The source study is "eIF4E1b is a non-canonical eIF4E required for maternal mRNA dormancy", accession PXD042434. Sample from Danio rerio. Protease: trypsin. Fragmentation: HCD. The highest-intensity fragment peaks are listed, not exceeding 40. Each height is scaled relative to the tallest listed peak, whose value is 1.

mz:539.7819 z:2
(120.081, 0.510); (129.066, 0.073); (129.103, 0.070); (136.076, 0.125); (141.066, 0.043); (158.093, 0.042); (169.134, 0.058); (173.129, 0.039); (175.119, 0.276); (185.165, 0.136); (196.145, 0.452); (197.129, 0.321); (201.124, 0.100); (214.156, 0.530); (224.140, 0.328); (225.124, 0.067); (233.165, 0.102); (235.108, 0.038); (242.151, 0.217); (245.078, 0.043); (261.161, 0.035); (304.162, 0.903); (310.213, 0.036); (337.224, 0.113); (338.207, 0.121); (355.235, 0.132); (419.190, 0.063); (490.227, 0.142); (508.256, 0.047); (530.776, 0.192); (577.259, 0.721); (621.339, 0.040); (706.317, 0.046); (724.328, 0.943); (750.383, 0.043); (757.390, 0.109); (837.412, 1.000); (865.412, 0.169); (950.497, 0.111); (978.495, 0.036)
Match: QLLFSADER 0.99
Precursor mass error: +3.5 ppm | Share of listed intensity explained: 79% | Backbone bonds with an ion: 8 of 8 | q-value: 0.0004 | Taxon: Danio rerio | Neutral mass: 1077.549 Da | Residues the ladder does not order: none
Fragment ions:
120.081	immonium F
158.093	y1-NH3
175.119	y1
214.156	a2
224.140	b2-H2O
225.124	b2-NH3
233.165	LF-CO internal
235.108	FS internal
242.151	b2
245.078	DE internal
261.161	LF internal
304.162	y2
337.224	b3-H2O
338.207	b3-NH3
355.235	b3
419.190	y3
490.227	y4
530.776	prec-H2O(2+)
577.259	y5
706.317	y6-H2O
724.328	y6
757.390	b7-H2O
837.412	y7
950.497	y8